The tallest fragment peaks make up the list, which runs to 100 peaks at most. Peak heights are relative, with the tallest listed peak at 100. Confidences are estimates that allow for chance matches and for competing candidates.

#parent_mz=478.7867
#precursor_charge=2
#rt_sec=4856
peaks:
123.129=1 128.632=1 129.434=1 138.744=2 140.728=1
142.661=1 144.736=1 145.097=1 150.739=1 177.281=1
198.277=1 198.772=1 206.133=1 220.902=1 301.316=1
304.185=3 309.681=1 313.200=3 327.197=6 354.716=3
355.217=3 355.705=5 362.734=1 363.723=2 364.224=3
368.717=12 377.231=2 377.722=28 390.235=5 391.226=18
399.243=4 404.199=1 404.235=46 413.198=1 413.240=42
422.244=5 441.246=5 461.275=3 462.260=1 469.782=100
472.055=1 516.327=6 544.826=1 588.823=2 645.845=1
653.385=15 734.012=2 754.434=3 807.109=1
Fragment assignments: 304.185: y(3) +TAL, 441.246: y(4) +H, 516.327: b(4), 653.385: b(5) +H, 327.197: b(5)++, 754.434: b(6) +T, 377.722: b(6)++, 413.240: b(7)++ +A, 368.717: b(6)-H2O++, 404.235: b(7)-H2O++, 469.782: precursor-H2O++
Call: FRVLHTAL, 75% or FVRLHTAL, 10%
Two adjacent residues could be the other way round.
Precursor neutral mass: 955.559 Da

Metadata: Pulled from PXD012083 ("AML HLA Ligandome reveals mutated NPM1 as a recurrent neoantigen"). The origin of the sample is Homo sapiens. Sample details: material: peripheral blood mononuclear cells; clinical group: acute myeloid leukemia; extract: HLA-bound peptides (immunoprecipitation). Digestion: none; peptides measured without protease treatment. MS/MS fragmentation: CID.